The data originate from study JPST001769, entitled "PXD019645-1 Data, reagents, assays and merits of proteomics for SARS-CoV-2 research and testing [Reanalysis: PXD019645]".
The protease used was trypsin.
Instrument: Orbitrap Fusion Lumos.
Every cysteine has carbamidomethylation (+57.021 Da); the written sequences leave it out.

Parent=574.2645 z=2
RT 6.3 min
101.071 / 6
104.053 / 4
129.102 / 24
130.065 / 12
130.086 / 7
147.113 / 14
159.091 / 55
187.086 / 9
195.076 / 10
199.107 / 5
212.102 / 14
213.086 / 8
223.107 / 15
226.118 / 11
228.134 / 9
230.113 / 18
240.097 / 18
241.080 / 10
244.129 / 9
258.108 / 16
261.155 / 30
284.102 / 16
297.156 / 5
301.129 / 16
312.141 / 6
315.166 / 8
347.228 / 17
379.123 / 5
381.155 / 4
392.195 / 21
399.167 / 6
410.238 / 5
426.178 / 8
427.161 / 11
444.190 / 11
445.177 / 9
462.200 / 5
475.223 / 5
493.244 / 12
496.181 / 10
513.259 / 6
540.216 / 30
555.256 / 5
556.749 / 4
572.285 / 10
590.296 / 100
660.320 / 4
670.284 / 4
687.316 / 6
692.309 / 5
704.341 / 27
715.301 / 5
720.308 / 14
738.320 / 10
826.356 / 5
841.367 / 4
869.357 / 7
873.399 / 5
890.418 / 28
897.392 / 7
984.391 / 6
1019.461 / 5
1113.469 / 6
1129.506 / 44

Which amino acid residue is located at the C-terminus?
That is lysine (K).

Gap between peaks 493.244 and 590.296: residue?
Between the peaks lies a gap of 97.052, matching proline (P), for which the residue mass is 97.053.

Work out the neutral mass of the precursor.
Mass (neutral) 1146.514 Da, computed as (m/z − 1.00728) × 2.

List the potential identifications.
QEWNPTMNK
Confidence: 0.99

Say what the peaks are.
101.071 → a1+
104.053 → immonium M
129.102 → y1-H2O+
130.086 → y1-NH3+
147.113 → y1+
159.091 → immonium W
199.107 → internal PT
212.102 → internal NP
230.113 → a2+
240.097 → b2-H2O+
241.080 → b2-NH3+
244.129 → y2-NH3+
258.108 → b2+
261.155 → y2+
301.129 → internal WN
392.195 → y3+
426.178 → b3-H2O+
427.161 → b3-NH3+
444.190 → b3+
493.244 → y4+
540.216 → b4-H2O+
572.285 → y5-H2O+
590.296 → y5+
687.316 → y6-NH3+
704.341 → y6+
738.320 → b6-H2O+
869.357 → b7-H2O+
873.399 → y7-NH3+
890.418 → y7+
984.391 → b8-NH3+
1019.461 → y8+

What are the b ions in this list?
b2 and b3.

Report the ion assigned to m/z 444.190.
m/z 444.190 is assigned as b3+, that is, the first 3 residues (QEW), charge 1+.

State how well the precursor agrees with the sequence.
A theoretical m/z of 574.2637 puts the error at +1.4 ppm.

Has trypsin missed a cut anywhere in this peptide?
The peptide contains none.